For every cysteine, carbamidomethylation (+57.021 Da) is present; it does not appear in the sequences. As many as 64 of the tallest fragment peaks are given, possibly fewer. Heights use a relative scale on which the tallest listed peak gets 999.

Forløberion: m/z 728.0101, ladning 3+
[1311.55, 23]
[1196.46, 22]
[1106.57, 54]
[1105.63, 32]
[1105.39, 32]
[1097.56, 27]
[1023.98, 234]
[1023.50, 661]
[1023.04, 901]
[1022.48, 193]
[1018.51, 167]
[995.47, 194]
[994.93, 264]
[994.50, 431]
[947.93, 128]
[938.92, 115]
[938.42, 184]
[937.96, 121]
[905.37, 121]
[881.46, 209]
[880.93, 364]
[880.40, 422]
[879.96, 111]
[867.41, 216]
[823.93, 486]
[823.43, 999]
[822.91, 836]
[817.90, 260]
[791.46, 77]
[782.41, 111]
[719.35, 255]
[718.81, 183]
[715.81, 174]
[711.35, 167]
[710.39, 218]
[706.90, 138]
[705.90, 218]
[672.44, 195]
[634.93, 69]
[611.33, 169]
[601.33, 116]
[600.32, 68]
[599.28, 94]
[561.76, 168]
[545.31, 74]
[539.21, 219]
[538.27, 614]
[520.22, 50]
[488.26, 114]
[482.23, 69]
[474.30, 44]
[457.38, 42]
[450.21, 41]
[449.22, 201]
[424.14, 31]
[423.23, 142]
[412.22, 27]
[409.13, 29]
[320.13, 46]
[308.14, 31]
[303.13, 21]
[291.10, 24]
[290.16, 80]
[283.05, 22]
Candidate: HGLDN[Deamidated]YRGYSLGNWVCAAK (strong)
Modified residues: deamidation on N5 | Calculated mass: 2181.0062 Da | Error: +1.1 ppm | Share of listed intensity explained: 41% | Bond coverage: 10 of 18 | Protein: Lysozyme C (LYZ, P00698) | Position in protein: 33-51 | Taxon: Gallus gallus | Precursor neutral mass: 2181.008 Da | Stretches of unproven order: Y6-G8, S10-L11, G12-W14, C16-K19
Peak annotations: 290.16: b(3)-H2O+, 308.14: b(3)+, 423.23: b(4)+, 424.14: b(4)+ iso1, 449.22: y(4)+, 450.21: y(4)+ iso1, 520.22: b(5)-H2O+, 538.27: b(5)+, 634.93: y(11)++, 715.81: b(13)-H2O++, 817.90: b(14)++, 822.91: y(14)++, 867.41: b(15)++, 880.40: y(15)++, 905.37: y(8)+, 937.96: y(16)++, 994.50: y(17)++, 1018.51: y(9)+ or b(18)++, 1023.04: y(18)++, 1105.63: y(10)+

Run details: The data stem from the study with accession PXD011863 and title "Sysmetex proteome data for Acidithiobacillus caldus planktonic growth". In terms of species, the sample is from Acidithiobacillus caldus. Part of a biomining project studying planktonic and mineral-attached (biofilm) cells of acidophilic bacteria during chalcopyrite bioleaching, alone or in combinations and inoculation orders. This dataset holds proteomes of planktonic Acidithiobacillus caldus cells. The sample: material: planktonic cells. Digestion protease: trypsin. Mass spectrometer: LTQ Orbitrap Elite. Fragment masses are of low resolution, good to about 0.5 m/z.